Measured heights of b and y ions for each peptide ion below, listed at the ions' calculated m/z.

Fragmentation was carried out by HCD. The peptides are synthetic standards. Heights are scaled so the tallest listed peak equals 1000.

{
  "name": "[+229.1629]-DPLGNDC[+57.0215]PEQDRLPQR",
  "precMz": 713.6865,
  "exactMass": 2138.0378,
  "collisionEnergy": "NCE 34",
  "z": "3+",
  "masses": [175.119,335.211,345.197,400.230,442.250,456.754,513.314,555.334,569.802,612.355,649.817,669.415,726.398,792.863,813.873,841.425,897.931,982.970,1001.456,1470.637],
  "heights": [250,280,580,160,40,100,70,160,90,40,1000,40,30,40,90,550,730,140,80,30],
  "annotation": ["y1+","y5++","b1+","y3+","b2+","y7++","y4+","b3+","y9++","b4+","y10++","y5+","b5+","y13++","b12++","b6+","y15++","b15++","b7+","b11+"]
}

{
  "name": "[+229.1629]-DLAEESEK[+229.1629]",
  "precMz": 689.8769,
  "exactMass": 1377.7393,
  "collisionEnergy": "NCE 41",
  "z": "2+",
  "masses": [345.197,376.276,458.281,505.318,529.318,592.350,658.361,721.393,787.404,850.436,874.436,1003.478,1034.557],
  "heights": [1000,470,520,150,310,320,510,170,390,220,200,180,210],
  "annotation": ["b1+","y1+","b2+","y2+","b3+","y3+","b4+","y4+","b5+","y5+","b6+","b7+","y7+"]
}

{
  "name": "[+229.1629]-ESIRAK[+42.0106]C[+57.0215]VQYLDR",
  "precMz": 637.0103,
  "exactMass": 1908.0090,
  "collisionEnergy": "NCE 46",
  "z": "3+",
  "masses": [175.119,290.146,358.219,359.213,393.737,403.230,446.245,478.790,558.805,559.329,566.293,608.339,672.369,694.352,775.909,786.467,793.420,953.451,1123.556,1194.594],
  "heights": [1000,70,70,170,10,60,260,110,250,180,130,90,130,90,30,280,90,100,50,50],
  "annotation": ["y1+","y2+","b4++","b1+","b5++","y3+","b2+","b6++","b7++","b3+","y4+","b8++","b9++","y5+","y12++","b5+","y6+","y7+","y8+","y9+"]
}

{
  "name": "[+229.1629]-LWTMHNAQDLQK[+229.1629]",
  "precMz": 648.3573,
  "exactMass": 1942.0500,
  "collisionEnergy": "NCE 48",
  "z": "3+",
  "masses": [343.254,376.276,449.744,504.334,506.765,529.334,542.284,617.418,630.381,732.445,761.422,860.504,1012.524],
  "heights": [810,410,40,230,70,590,30,150,1000,80,410,30,30],
  "annotation": ["b1+","y1+","b5++","y2+","b6++","b2+","b7++","y3+","b3+","y4+","b4+","y5+","b6+"]
}

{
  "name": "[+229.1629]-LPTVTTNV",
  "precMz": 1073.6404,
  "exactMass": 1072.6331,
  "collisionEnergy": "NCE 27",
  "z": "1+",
  "masses": [232.129,333.177,343.254,434.225,440.307,533.293,541.355,640.423,731.393,741.471,842.518,956.561],
  "heights": [30,10,1000,60,50,30,260,730,960,480,290,280],
  "annotation": ["y2+","y3+","b1+","y4+","b2+","y5+","b3+","b4+","y7+","b5+","b6+","b7+"]
}

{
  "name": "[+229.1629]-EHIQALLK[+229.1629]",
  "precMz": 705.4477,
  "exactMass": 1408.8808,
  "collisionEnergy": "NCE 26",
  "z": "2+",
  "masses": [359.213,376.276,489.360,496.272,526.345,602.444,609.356,673.481,737.414,801.540,808.451,914.624,921.536,1034.620,1051.682],
  "heights": [580,1000,570,880,370,320,810,370,460,1000,470,570,570,490,460],
  "annotation": ["b1+","y1+","y2+","b2+","y7++","y3+","b3+","y4+","b4+","y5+","b5+","y6+","b6+","b7+","y7+"]
}

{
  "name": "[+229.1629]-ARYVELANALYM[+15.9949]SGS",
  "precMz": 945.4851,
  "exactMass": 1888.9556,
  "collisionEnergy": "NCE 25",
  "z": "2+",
  "masses": [250.103,301.207,397.139,457.308,560.202,573.827,609.346,665.888,673.286,719.440,744.323,747.419,820.937,848.483,858.366,864.453,892.964,929.403,961.567,1032.604,1042.487,1146.647,1171.530,1217.684,1330.768,1493.831],
  "heights": [30,20,270,30,230,50,300,590,80,70,40,630,1000,120,50,490,370,20,90,140,30,90,20,120,240,100],
  "annotation": ["y3+","b1+","y4+","b2+","y5+","b8++","b9++","b10++","y6+","b4+","y7+","b11++","b12++","b5+","y8+","b13++","b14++","y9+","b6+","b7+","y10+","b8+","y11+","b9+","b10+","b11+"]
}

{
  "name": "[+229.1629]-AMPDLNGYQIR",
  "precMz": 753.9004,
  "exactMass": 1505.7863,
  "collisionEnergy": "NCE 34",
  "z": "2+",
  "masses": [175.119,288.203,301.207,416.262,432.248,579.325,636.346,644.328,750.389,757.412,863.473,871.455,928.476,978.500,1075.553,1091.539,1206.594,1219.598,1332.682],
  "heights": [390,50,1000,30,860,30,80,680,80,130,700,90,150,50,650,120,190,110,90],
  "annotation": ["y1+","y2+","b1+","y3+","b2+","y4+","y5+","b4+","y6+","b5+","y7+","b6+","b7+","y8+","y9+","b8+","y10+","b9+","b10+"]
}

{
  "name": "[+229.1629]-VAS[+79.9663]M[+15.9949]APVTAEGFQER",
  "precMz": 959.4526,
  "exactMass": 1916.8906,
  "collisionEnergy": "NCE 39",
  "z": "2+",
  "masses": [175.119,304.162,329.239,400.276,432.220,579.289,636.310,765.353,836.390,937.437,1036.506,1133.559,1204.596],
  "heights": [760,80,1000,450,70,50,640,60,160,120,40,390,150],
  "annotation": ["y1+","y2+","b1+","b2+","y3+","y4+","y5+","y6+","y7+","y8+","y9+","y10+","y11+"]
}

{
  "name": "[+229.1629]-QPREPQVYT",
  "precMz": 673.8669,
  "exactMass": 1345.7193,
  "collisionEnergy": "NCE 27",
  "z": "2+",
  "masses": [120.066,283.129,358.229,370.716,419.243,483.272,532.806,607.309,611.383,614.338,736.351,740.425,965.537,989.505,1064.605,1227.668],
  "heights": [10,130,260,40,40,170,460,70,30,1000,20,120,70,410,170,10],
  "annotation": ["y1+","y2+","b1+","b4++","b5++","b6++","b7++","y5+","b3+","b8++","y6+","b4+","b6+","y8+","b7+","b8+"]
}

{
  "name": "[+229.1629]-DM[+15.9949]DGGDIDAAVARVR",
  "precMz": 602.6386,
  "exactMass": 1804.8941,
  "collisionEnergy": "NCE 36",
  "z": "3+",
  "masses": [175.119,251.166,274.187,300.701,336.219,345.197,371.738,429.251,430.288,485.793,492.233,501.326,571.817,600.328,607.260,657.842,664.281,671.431,721.302,731.359,742.468,766.864,836.329,857.495,1064.440],
  "heights": [220,30,30,30,60,90,1000,60,10,410,20,60,10,230,60,50,20,50,20,20,80,20,170,40,30],
  "annotation": ["y1+","y4++","y2+","y5++","y6++","b1+","y7++","y8++","y3+","y9++","b2+","y4+","y11++","y12++","b3+","y13++","b4+","y6+","b5+","y14++","y7+","b13++","b6+","y8+","b8+"]
}